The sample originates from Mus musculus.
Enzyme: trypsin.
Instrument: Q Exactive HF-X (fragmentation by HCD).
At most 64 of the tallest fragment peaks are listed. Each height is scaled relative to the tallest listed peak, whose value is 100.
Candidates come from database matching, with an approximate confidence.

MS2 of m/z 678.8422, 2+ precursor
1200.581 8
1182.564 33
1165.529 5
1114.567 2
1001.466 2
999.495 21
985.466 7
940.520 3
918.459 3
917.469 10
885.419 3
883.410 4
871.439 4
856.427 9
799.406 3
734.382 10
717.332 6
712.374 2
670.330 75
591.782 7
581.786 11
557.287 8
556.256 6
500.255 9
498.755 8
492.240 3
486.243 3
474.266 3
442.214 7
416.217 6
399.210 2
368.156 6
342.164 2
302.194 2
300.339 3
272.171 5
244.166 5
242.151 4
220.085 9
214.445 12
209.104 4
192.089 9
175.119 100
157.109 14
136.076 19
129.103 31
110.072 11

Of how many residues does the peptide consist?
11 residues long.

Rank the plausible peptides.
RQNSHPYLADR [high]

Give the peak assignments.
imm H 110.072
imm Y 136.076
y1-H2O 157.109
y1 175.119
b3 399.210
b7^2 442.214
y4 474.266
b4 486.243
b8^2 498.755
b10^2 591.782
parent-NH3^2 670.330
y6 734.382
y7 871.439
b7 883.410
b10-NH3 1165.529
b10 1182.564
y10 1200.581

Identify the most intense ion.
The peak at m/z 175.119 is y1: the last residue (R), charge 1+.

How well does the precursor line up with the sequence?
A theoretical m/z of 678.8420 puts the error at +0.3 ppm.

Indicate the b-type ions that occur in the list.
b3, b4, b7, b8 and b10.